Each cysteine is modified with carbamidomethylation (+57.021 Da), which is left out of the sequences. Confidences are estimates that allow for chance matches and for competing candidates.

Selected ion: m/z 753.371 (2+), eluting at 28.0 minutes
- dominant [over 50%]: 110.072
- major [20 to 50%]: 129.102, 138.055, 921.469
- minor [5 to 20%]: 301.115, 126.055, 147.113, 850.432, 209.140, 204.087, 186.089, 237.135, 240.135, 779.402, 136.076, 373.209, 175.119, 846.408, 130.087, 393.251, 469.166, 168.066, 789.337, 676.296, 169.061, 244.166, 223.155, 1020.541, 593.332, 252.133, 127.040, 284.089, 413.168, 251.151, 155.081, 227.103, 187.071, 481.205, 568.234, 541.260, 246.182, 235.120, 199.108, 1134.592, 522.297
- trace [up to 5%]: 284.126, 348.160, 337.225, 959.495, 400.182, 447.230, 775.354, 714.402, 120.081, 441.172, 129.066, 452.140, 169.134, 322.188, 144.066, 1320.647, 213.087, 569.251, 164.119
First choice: GQDANVAAGQ[Deamidated]AEFVK (near certain, 98%)
Intensity explained: 36% | Bonds covered: 12 of 14 | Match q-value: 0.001 | Source protein: Fructose-bisphosphate aldolase (M513_00518, A0A085MNM9) | Residues: 366-380 | Protein's organism: Trichuris suis | Precursor neutral mass: 1504.727 Da | Order taken from the database: G1-Q2, G9-Q10
Peak assignments:
- 129.102: y1-H2O
- 921.469: y9
- 301.115: b3
- 147.113: y1
- 850.432: y8
- 186.089: b2
- 779.402: y7
- 130.087: y1-NH3
- 393.251: y3
- 469.166: b5-NH3
- 169.061: b2-NH3
- 1020.541: y10
- 593.332: y5
- 284.089: b3-NH3
- 568.234: b6-NH3
- 246.182: y2
- 1134.592: y11
- 522.297: y4
- 400.182: internal DANV
- 120.081: imm(F)
- 1320.647: y13

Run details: Taxonomy: Trichuris suis. The study characterises N-glycans of the porcine whipworm Trichuris suis and tests their recognition by lectins, C-reactive protein and infected pig sera using a natural glycan microarray. The deposited LC-MS/MS run is a proteomic identification of a selected SDS-PAGE gel band from worm material. Peptides were produced with trypsin as the protease. Acquisition instrument: Q Exactive.